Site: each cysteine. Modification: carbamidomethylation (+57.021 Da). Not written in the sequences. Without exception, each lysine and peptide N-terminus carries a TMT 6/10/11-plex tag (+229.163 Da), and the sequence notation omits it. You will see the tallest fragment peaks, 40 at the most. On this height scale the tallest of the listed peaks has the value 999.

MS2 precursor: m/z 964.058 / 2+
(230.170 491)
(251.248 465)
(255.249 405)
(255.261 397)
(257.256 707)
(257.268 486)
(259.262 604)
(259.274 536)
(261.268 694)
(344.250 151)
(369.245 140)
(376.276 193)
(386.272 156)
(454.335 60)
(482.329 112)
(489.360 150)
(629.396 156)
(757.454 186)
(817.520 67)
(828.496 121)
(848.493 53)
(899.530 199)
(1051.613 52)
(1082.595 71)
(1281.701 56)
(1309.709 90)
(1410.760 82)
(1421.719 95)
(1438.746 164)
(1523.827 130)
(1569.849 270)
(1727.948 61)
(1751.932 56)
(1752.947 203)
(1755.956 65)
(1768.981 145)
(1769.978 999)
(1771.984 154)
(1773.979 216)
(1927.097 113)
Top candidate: RLFQAAYTEEIK
Confidence: very strong
PTMs: only the fixed ones; Monoisotopic mass: 1926.0980 Da; Explained intensity: 27%; Bond coverage: 7 of 11; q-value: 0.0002; Order taken from the database: L2-F3, Q4-A5, A6-Y7, T8-E9
Peak identities: 376.276: y1; 489.360: y2; 848.493: y5; 1082.595: y7; 1281.701: y9; 386.272: b1; 1309.709: b9; 1438.746: b10; 1410.760: y10-18; 1523.827: y11-18; 482.329: b2-17; 629.396: b3-17; 757.454: b4-17; 828.496: b5-17; 899.530: b6-17; 1421.719: b10-17; 1927.097: prec; 230.170: tag ion

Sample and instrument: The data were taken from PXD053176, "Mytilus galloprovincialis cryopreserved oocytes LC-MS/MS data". Derived from Mytilus galloprovincialis. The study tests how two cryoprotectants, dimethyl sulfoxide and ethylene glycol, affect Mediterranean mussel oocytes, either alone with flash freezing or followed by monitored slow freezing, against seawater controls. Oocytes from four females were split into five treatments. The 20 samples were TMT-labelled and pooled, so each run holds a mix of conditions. Recorded for this sample: material: oocytes; multiplexed conditions: seawater control, DMSO 1.5 M, ethylene glycol 1.5 M, each cryoprotectant with flash freezing or monitored slow freezing; fraction: 6. Protease for the digest: trypsin. The measurements were made on LTQ Orbitrap Elite.